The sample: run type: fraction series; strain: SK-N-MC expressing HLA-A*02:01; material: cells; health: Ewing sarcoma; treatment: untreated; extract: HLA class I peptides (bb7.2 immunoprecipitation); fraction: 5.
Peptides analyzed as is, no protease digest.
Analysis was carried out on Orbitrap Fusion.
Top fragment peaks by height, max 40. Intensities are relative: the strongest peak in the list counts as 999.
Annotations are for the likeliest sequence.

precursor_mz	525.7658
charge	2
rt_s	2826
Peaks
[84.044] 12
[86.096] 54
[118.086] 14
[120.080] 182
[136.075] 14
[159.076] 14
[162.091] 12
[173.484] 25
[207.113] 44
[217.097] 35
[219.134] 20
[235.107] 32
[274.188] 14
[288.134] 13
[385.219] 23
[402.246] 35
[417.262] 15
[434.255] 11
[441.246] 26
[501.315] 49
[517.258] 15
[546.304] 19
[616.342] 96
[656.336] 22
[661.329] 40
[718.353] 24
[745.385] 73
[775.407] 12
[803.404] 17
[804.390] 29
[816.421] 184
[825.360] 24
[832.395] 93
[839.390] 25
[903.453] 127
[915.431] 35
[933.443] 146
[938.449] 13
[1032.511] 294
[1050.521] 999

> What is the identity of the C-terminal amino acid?
It is valine (V).

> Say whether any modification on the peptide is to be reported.
No, there is none to report.

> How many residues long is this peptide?
Its length is 9 residues.

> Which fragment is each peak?
- prec+, 1050.521
- y7+, 816.421
- imm(F), 120.080
- b8+, 933.443
- y8+, 903.453
- y5+, 616.342
- y6+, 745.385
- y4+, 501.315
- a2+, 207.113
- y3+, 402.246
- b8-H2O+, 915.431
- b2-H2O+, 217.097
- b2+, 235.107
- y3-NH3+, 385.219
- y2+, 274.188
- y1+, 118.086
- b3-H2O+, 288.134
- imm(E-H2O), 84.044

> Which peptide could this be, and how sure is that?
FSAEDVQRV
Chance of being right: 0.99

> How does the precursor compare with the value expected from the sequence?
Error in ppm: +2.7 (calculated m/z 525.7644).

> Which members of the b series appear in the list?
b2 and b8.

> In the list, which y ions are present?
y1, y2, y3, y4, y5, y6, y7 and y8.

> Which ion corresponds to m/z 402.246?
The signal at m/z 402.246 is annotated y3+: the last 3 residues (QRV), charge 1+.